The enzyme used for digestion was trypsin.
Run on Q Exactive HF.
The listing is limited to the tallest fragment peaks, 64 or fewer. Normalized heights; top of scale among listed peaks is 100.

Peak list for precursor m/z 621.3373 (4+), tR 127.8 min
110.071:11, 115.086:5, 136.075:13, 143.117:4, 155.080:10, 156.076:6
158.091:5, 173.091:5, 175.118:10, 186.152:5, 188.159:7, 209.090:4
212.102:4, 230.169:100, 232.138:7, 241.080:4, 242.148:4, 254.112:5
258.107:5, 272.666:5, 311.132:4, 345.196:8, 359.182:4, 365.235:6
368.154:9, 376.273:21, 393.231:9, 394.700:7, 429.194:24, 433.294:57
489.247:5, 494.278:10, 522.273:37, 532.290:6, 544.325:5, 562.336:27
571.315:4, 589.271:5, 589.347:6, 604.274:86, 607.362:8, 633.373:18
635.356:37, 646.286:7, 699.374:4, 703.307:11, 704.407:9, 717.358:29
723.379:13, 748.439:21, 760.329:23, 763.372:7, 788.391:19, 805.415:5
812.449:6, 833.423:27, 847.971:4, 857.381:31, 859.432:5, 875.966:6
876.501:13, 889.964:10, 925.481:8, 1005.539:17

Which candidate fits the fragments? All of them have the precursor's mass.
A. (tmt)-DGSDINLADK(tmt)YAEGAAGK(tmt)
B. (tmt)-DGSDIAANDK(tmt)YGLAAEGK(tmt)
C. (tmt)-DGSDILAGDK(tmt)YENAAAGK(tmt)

The answer is (tmt)-DGSDIAANDK(tmt)YGLAAEGK(tmt), option B.

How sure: almost certain, 99%
Marked peaks:
mz,ion
136.075,immonium Y
230.169,whole tag
242.148,internal-GLA
258.107,internal-AEG
272.666,y3-H2O²⁺
345.196,b1
376.273,y1
433.294,y2
489.247,b3
544.325,y3-H2O
562.336,y3
604.274,b4
633.373,y4
704.407,y5
717.358,b5
723.379,b10²⁺
788.391,b6
812.449,y11²⁺
833.423,b12²⁺
847.971,y12²⁺
859.432,b7
889.964,b13²⁺
925.481,b14²⁺